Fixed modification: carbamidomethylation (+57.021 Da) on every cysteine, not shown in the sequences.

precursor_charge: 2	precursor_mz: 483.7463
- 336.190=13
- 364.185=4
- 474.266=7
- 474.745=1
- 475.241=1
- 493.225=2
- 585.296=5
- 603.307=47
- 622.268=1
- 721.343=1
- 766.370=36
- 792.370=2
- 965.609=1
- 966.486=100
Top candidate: K[Lactyl]YEEVAR
Estimated confidence: favoured, 75%
Precursor neutral mass: 965.478 Da
Peak labels:
ion	m/z
a2	336.190
b2	364.185
y4	474.266
p-H2O++	474.745
b3	493.225
y5-H2O	585.296
y5	603.307
b4	622.268
b5	721.343
y6	766.370
b6	792.370
p	966.486

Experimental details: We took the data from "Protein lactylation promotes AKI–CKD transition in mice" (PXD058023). Sample source (organism): Mus musculus. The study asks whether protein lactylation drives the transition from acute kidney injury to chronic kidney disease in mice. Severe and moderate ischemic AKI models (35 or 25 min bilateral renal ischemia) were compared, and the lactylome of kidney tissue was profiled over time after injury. Experimental condition: material: kidney. Enzyme: trypsin. Which instrument? timsTOF Pro. Fragments with a clear isotope pattern were recalculated as singly charged ions.